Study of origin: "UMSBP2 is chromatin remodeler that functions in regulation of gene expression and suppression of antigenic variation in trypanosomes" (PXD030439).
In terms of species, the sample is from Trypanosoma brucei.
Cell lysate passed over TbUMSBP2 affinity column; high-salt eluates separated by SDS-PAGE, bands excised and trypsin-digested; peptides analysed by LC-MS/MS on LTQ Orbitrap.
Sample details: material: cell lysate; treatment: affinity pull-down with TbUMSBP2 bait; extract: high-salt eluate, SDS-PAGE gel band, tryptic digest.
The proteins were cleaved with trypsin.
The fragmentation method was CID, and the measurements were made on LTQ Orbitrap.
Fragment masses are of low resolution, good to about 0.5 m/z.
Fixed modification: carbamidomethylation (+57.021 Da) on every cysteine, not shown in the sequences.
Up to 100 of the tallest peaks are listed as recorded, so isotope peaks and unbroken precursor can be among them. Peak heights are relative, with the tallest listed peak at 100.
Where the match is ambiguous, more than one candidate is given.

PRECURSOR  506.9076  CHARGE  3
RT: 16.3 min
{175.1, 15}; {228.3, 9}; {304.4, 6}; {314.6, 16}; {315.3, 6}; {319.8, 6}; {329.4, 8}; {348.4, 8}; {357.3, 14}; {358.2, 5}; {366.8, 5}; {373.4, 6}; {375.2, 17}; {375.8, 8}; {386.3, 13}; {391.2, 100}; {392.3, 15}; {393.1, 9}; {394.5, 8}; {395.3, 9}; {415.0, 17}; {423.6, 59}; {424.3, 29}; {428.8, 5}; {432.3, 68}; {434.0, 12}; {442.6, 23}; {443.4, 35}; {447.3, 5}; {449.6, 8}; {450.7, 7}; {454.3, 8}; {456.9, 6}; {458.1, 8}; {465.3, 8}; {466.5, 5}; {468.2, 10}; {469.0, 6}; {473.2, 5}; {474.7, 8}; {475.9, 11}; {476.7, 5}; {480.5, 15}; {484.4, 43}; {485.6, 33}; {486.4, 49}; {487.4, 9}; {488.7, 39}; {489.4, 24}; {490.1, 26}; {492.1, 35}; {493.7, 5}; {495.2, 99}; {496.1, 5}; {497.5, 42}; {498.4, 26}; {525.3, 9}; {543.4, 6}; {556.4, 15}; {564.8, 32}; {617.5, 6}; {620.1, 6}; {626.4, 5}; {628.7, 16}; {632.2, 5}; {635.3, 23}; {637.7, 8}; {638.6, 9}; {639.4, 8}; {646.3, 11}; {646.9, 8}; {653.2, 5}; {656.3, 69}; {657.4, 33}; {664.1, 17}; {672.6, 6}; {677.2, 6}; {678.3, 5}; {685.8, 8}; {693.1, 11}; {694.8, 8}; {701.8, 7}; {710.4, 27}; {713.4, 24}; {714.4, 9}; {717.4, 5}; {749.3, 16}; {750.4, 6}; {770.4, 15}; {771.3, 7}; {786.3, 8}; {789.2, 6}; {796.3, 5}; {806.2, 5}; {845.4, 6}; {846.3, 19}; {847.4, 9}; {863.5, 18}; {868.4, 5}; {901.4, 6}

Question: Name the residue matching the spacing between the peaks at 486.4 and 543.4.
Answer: The two peaks differ by 57.0; this matches glycine (G), residue mass 57.0.

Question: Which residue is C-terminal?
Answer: R, that is, arginine.

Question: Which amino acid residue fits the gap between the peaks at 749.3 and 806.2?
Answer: Taking the difference yields 56.9, in agreement with glycine (G), residue mass 57.0.

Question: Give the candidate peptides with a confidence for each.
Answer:
* VKEEGLGGNEDSER (confidence 99%)

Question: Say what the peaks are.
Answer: 175.1: y1, 391.2: y3, 635.3: y5, 749.3: y6, 375.2: y6^2, 806.2: y7, 863.5: y8, 432.3: y8^2, 488.7: y9^2, 646.3: y12^2, 710.4: y13^2, 228.3: b2, 486.4: b4, 543.4: b5, 656.3: b6, 713.4: b7, 770.4: b8, 564.8: b11^2, 525.3: b5-18, 357.3: b3 or b7^2, 468.2: b4-18 or y13-18^3, 392.3: y3+i, 487.4: b4+i, 657.4: b6+i, 714.4: b7+i, 750.4: y6+i, 771.3: b8+i

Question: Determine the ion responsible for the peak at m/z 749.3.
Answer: m/z 749.3 corresponds to y6, i.e. the last 6 residues (NEDSER), charge 1+.